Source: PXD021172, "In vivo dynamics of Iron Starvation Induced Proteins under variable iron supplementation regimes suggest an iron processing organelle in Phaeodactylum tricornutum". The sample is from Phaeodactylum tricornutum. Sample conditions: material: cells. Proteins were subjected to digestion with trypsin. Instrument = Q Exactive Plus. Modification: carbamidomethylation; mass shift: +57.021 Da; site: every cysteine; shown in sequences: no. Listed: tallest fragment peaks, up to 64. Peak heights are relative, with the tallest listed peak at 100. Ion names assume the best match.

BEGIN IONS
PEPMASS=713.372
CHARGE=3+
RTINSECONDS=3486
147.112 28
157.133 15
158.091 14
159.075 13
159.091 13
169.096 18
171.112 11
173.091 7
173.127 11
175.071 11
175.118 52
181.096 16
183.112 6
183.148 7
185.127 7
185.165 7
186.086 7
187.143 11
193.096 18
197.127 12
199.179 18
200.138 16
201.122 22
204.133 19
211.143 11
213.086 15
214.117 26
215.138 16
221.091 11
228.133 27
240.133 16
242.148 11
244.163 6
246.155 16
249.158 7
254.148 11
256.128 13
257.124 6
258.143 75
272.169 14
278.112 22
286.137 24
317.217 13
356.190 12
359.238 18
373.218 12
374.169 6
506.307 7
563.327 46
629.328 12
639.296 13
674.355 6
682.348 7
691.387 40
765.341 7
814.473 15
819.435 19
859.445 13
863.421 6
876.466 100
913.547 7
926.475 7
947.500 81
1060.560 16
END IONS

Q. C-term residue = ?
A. Arginine, symbol R.

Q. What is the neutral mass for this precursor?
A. 2137.094 Da, i.e. (m/z − 1.00728) × 3.

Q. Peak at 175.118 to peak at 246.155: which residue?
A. Subtraction gives 71.037, which matches the residue mass of alanine (A) (71.037).

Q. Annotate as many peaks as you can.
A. y1 +R 175.118 | y2 +A 246.155 | y3 +L 359.238 | y4 +F 506.307 | y5 +G 563.327 | y6 +Q 691.387 | y7 +Q 819.435 | y8 +G 876.466 | y9 +A 947.500 | b2 +SS 175.071 | b6 629.328 | y1-NH3 158.091 | y6-NH3 674.355 | y8-NH3 859.445 | b3-H2O 256.128 | b7-H2O 682.348 | int. LAG 242.148 | int. AGQ 257.124 | int. GYG 278.112 | int. QNL 356.190

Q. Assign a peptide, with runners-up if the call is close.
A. SSVQNLAGYGTLAGQQGFLAR (confidence 99%)

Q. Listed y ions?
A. y1, y2, y3, y4, y5, y6, y7, y8 and y9.

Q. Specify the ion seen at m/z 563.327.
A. The peak at m/z 563.327 belongs to y5, i.e. the last 5 residues (GFLAR), charge 1+.

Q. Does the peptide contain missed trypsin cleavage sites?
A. None were missed.